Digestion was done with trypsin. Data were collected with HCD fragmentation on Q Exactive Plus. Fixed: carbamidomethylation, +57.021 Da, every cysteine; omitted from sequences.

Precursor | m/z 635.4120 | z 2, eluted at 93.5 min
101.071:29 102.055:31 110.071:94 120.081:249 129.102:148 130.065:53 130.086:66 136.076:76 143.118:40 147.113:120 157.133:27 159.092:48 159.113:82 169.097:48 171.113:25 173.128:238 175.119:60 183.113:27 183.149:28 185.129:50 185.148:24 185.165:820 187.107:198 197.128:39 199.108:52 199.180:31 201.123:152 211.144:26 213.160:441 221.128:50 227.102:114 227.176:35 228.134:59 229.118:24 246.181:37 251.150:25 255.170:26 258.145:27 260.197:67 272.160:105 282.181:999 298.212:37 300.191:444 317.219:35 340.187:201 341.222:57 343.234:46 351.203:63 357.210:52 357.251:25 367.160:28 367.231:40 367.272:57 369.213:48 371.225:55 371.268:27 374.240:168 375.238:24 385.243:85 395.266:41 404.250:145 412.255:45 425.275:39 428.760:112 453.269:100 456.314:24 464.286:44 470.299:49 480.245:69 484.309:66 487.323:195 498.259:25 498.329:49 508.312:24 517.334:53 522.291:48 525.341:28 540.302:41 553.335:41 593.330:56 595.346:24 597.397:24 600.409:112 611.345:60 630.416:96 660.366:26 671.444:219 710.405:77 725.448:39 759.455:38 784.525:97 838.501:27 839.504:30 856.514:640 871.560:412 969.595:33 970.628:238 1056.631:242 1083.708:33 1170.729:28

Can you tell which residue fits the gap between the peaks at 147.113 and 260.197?
Subtraction gives 113.084, which matches the residue mass of leucine or isoleucine (L/I) (113.084).

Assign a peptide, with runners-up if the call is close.
- VSIVSLAILNLK - 0.99

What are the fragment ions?
129.102 (y1-H2O) | 130.086 (y1-NH3) | 147.113 (y1) | 159.113 (a2) | 169.097 (b2-H2O) | 187.107 (b2) | 260.197 (y2) | 272.160 (int(SLA)) | 282.181 (b3-H2O) | 298.212 (int(LAI)) | 300.191 (b3) | 357.210 (y3-NH3) | 374.240 (y3) | 385.243 (int(SLAI)) | 412.255 (int(AILN)) | 470.299 (y4-NH3) | 487.323 (y4) | 600.409 (y5) | 671.444 (y6) | 784.525 (y7) | 871.560 (y8) | 970.628 (y9) | 1083.708 (y10)

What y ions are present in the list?
y1, y2, y3, y4, y5, y6, y7, y8, y9 and y10.